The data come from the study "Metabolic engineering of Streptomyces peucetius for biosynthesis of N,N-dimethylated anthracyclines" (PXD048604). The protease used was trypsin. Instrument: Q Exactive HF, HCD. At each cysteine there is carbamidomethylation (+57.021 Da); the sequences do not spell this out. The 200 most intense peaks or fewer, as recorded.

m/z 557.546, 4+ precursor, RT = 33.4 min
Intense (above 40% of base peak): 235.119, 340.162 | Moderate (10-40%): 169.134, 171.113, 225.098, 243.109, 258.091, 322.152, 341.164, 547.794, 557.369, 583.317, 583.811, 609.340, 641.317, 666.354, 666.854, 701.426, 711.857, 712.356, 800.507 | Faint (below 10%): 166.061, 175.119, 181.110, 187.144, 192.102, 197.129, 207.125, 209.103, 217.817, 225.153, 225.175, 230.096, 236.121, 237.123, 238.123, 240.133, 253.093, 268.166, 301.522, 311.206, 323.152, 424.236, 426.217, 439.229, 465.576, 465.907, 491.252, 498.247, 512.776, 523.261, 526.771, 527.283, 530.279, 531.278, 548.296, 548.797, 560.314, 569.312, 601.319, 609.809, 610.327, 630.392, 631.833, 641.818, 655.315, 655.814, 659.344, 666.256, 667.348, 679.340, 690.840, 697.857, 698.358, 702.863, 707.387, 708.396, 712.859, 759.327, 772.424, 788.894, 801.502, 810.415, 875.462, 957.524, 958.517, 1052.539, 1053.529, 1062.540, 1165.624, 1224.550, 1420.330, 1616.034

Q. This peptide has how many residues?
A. Peptide length = 22 residues.

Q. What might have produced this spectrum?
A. IGSVAHAALHHAPCPVAVVPHS (near certain, 99%)

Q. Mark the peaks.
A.
- 340.162: y3
- 235.119: internal PH
- 322.152: y3-H2O
- 243.109: y2
- 169.134: internal PV-CO
- 711.857: b14 2+
- 609.340: y6
- 583.317: b12 2+
- 712.356: b14 2+ 13C
- 258.091: internal PC
- 171.113: b2
- 341.164: y3 13C
- 547.794: b11 2+
- 225.098: y2-H2O
- 439.229: y4
- 197.129: internal PV
- 230.096: internal PC-CO
- 957.524: b10
- 548.296: b11 2+ 13C
- 712.859: b14 2+ 13C2
- 236.121: internal PH 13C
- 209.103: internal AH
- 268.166: internal PVA
- 240.133: b3-H2O
- 1165.624: b12
- 323.152: y3-H2O 13C
- 207.125: internal PH-CO
- 708.396: y7
- 548.797: b11 2+ 13C2
- 707.387: b8
- 1062.540: y10
- 631.833: b13 2+
- 181.110: internal AH-CO

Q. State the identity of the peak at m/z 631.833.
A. For m/z 631.833, the assignment is b13 2+: the first 13 residues (IGSVAHAALHHAP), charge 2+.

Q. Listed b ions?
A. b2, b8, b10, b11, b12, b13 and b14.

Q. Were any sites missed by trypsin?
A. The peptide contains none.